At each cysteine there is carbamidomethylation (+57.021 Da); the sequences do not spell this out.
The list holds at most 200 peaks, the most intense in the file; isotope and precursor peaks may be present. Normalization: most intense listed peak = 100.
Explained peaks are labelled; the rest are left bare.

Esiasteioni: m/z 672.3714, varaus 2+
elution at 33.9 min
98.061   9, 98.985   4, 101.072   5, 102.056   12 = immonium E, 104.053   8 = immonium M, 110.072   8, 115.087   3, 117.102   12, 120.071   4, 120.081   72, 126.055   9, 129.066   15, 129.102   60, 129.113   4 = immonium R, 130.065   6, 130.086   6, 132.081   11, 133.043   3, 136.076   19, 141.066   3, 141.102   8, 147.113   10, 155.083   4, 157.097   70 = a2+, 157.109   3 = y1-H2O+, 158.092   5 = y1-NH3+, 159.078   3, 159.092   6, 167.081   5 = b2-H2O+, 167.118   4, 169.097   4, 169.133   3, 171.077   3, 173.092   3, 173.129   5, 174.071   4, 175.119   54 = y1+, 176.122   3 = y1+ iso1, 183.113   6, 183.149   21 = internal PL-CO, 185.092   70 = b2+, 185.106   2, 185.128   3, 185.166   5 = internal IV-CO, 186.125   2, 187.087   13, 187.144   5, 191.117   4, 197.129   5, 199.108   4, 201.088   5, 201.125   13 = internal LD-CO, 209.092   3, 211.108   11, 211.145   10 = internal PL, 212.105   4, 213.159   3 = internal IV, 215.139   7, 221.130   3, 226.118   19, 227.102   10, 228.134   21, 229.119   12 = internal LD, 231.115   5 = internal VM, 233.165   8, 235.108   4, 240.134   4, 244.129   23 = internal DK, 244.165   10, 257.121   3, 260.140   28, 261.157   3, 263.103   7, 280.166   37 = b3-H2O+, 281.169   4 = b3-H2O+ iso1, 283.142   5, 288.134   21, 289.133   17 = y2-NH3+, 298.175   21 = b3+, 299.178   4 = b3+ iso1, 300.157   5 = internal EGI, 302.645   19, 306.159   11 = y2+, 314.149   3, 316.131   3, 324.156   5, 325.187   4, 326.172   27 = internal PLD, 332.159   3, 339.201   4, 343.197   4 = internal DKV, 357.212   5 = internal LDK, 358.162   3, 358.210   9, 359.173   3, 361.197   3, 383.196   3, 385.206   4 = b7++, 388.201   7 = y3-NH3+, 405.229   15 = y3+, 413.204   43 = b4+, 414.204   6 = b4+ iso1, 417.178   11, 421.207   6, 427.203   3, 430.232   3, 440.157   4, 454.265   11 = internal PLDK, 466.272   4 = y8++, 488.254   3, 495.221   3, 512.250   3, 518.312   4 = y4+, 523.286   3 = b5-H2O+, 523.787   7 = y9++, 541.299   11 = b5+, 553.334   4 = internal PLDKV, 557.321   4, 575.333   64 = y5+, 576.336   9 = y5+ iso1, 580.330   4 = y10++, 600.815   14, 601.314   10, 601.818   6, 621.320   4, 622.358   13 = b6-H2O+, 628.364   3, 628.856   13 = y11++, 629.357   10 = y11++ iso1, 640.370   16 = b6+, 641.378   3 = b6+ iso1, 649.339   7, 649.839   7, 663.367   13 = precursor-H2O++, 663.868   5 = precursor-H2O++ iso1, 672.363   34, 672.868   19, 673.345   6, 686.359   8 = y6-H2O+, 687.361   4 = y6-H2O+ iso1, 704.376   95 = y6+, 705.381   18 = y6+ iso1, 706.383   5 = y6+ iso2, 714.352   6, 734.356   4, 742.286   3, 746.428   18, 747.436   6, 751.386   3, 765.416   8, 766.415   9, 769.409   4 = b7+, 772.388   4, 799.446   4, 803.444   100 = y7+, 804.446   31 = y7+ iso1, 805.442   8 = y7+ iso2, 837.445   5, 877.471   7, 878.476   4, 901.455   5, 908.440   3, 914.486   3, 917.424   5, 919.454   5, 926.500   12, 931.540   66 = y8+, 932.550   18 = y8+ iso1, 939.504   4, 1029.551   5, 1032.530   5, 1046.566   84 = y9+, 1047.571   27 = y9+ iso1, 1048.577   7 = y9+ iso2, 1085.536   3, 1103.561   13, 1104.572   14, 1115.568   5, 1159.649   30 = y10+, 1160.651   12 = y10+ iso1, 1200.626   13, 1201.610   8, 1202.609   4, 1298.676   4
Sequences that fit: {"SPLDKVEGIVMR": "99%"}
Modifications: none
Elemental formula: C58H102N16O18S
Bond coverage: 11 of 11
From protein: 26S proteasome non-ATPase regulatory subunit 13 (EmuJ_001148200, A0A068YGJ1)
Location: 234-245
Order not fixed by the main ion series: none

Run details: The sample derives from Echinococcus multilocularis. The sample: material: metacestode vesicle tissue; method: nanoLC C18, Q Exactive, data-dependent label-free. Proteolytic enzyme: trypsin. Precursors were fragmented using HCD.